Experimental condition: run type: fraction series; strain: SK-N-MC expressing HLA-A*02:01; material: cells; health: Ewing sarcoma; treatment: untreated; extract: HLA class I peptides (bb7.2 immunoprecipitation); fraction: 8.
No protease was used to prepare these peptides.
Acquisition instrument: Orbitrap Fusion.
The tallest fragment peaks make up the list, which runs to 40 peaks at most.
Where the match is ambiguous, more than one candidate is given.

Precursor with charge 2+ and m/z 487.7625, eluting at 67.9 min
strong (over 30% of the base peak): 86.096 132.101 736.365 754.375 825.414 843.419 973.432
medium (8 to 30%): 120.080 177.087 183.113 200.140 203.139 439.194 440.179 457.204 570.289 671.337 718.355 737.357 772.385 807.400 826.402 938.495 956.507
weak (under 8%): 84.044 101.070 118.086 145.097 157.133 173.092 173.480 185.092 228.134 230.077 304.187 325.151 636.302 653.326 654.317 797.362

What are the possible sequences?
1. QVNDLTTAL (confident, 99%)

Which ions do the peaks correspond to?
{"132.10": "y1", "203.14": "y2", "304.19": "y3", "228.13": "b2", "457.20": "b4", "570.29": "b5", "671.34": "b6", "772.39": "b7", "843.42": "b8", "325.15": "b3-NH3", "439.19": "b4-H2O", "440.18": "b4-NH3", "653.33": "b6-H2O", "754.38": "b7-H2O", "825.41": "b8-H2O", "826.40": "b8-NH3", "101.07": "a1", "200.14": "a2", "145.10": "TA-CO internal", "173.09": "TA internal", "230.08": "ND internal", "84.04": "Imm-Q-NH3", "86.10": "Imm-L/I"}

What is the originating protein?
Small kinetochore-associated protein (KNSTRN, Q9Y448), residues 299 to 307.